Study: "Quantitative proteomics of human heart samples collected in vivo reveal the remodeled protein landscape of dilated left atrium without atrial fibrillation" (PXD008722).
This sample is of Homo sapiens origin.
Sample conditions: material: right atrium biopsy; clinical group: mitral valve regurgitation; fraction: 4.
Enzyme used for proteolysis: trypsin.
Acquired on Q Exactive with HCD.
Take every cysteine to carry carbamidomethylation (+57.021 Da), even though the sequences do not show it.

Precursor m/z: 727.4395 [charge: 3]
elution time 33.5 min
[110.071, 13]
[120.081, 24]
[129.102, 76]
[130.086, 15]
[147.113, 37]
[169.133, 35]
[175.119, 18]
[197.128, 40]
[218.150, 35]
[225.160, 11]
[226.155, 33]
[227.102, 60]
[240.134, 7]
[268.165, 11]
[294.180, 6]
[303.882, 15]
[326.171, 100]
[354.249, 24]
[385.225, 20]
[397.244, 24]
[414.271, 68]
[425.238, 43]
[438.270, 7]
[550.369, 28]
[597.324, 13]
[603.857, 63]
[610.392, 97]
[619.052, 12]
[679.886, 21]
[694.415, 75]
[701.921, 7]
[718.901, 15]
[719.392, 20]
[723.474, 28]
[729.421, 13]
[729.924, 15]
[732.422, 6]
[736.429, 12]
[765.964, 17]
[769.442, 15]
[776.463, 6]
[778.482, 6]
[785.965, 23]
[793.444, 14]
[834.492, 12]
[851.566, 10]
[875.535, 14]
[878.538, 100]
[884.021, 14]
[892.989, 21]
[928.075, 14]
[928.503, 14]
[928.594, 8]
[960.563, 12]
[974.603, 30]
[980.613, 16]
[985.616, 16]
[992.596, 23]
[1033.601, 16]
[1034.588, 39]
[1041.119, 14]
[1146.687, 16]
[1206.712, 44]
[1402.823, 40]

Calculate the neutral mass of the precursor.
The neutral mass is 2179.297 Da, from (m/z − 1.00728) × 3.

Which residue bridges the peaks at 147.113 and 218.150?
The difference is 71.037, which corresponds to alanine (A), residue mass 71.037.

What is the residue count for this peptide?
20 residues.

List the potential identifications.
{"VPEVPKKPVPEEKIPVPVAK": "99%"}

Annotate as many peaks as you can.
326.171: b3 | 878.538: y16 2+ | 610.392: y6 | 129.102: y1-H2O | 694.415: y19 3+ | 414.271: y4 | 603.857: y11 2+ | 227.102: internal PE | 1206.712: y11 | 425.238: b4 | 1402.823: y13 | 197.128: b2 | 147.113: y1 | 218.150: y2 | 169.133: a2 | 226.155: internal PK | 974.603: b9 | 550.369: internal PKKPV | 723.474: y7 | 354.249: internal PKK | 397.244: y4-NH3 | 785.965: b14 2+ | 992.596: y18 2+ | 765.964: y14 2+ | 980.613: y9 | 729.924: b13 2+ isotope | 130.086: y1-NH3 | 1041.119: y19 2+ | 928.075: y17 2+ | 884.021: b16 2+ | 875.535: b8 | 729.421: b13 2+ | 597.324: internal PEEKI | 834.492: b15 2+ | 619.052: y17 3+ | 268.165: internal PVA | 851.566: y8 | 438.270: b8 2+ | 701.921: y13 2+ | 778.482: b7 | 294.180: internal PVP